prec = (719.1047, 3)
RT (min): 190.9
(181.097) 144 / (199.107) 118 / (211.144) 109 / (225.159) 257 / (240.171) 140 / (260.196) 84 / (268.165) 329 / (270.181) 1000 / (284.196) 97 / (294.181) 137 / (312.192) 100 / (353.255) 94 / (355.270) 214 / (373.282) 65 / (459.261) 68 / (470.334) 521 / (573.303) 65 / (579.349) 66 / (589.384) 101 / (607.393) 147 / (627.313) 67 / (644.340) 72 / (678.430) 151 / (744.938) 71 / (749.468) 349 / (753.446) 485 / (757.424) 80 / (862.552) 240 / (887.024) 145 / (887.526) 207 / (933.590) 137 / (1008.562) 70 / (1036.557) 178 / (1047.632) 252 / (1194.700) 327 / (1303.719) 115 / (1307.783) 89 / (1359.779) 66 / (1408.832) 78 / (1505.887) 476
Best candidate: VGLLPGIPTLFNALAAHPLLK (almost certain, 99%)
Modifications: none | Formula: C104H171N25O24 | Calculated monoisotopic mass: 2154.2929 Da | Mass error: -0.3 ppm | Share of listed intensity explained: 84% | Backbone bonds with an ion: 15 of 20 | Protein: Long-chain-fatty-acid--CoA ligase (fadD, Q8KGC2) | Species: Chlorobaculum tepidum | Measured neutral mass: 2154.292 Da
Interpreted peaks: 181.10 = int PT-H2O; 199.11 = int PT; 211.14 = int LP; 260.20 = y2; 268.17 = int LPG; 270.18 = b3; 284.20 = int GLL; 294.18 = int IPT-H2O; 312.19 = int IPT; 355.27 = y3-H2O; 373.28 = y3; 459.26 = int PTLF; 470.33 = y4; 573.30 = int PTLFN; 579.35 = int PGIPTL; 607.39 = y5; 644.34 = int PTLFNA; 678.43 = y6; 744.94 = y14-NH3++; 749.47 = y7; 753.45 = y14++; 862.55 = y8; 887.02 = y17++; 887.53 = y17++ iso1; 933.59 = y9; 1047.63 = y10; 1194.70 = y11; 1307.78 = y12; 1408.83 = y13; 1505.89 = y14

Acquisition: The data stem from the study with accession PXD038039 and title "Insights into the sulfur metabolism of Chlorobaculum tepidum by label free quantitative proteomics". Sample organism: Chlorobaculum tepidum TLS. Protease: trypsin. Fragmentation was done with HCD.